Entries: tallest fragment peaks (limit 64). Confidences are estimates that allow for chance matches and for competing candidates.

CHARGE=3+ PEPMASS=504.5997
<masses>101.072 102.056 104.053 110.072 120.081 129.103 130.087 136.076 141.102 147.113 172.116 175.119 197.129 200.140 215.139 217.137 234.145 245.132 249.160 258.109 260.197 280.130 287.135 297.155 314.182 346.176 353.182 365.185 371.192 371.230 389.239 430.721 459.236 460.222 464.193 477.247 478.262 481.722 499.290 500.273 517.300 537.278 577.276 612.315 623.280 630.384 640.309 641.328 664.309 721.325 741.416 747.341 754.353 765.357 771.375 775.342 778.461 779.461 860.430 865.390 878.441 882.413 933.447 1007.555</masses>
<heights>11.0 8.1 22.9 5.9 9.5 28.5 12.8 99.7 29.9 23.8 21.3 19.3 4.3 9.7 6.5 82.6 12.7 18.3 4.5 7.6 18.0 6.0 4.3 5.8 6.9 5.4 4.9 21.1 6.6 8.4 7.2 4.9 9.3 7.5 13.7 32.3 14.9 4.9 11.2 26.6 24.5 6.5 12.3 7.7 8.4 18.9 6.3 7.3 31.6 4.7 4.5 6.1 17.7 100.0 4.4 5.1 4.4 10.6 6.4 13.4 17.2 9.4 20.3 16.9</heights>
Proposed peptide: K(+57.02)QYYNQIQELK, probability 40%; else (+57.02)-KQYYNQIQELK, probability 35%
These differ only in where the modification sits.
Neutral mass: 1510.777 Da
Peak assignments (top candidate):
ion	m/z
Imm-Q	101.07
Imm-E	102.06
y1-H2O	129.10
y1-NH3	130.09
Imm-Y	136.08
y1	147.11
y2	260.20
b2-NH3	297.16
b2	314.18
int IQE-H2O	353.18
int IQE	371.19
y3-H2O	371.23
y3	389.24
b3-H2O	459.24
b3-NH3	460.22
b3	477.25
y4-H2O	499.29
y4-NH3	500.27
y4	517.30
a4	612.32
b4-NH3	623.28
y5	630.38
b4	640.31
y6-NH3	741.42
b5	754.35
b6-NH3	865.39
b6	882.41

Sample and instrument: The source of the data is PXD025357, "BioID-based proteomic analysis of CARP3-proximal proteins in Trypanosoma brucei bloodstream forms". This one is from Trypanosoma brucei. Sample conditions: material: cells; time: bloodstream form. Peptides were generated by digestion with trypsin. Acquisition instrument: Q Exactive. Fragment peaks have been charge-reduced to 1+ wherever their charge could be determined.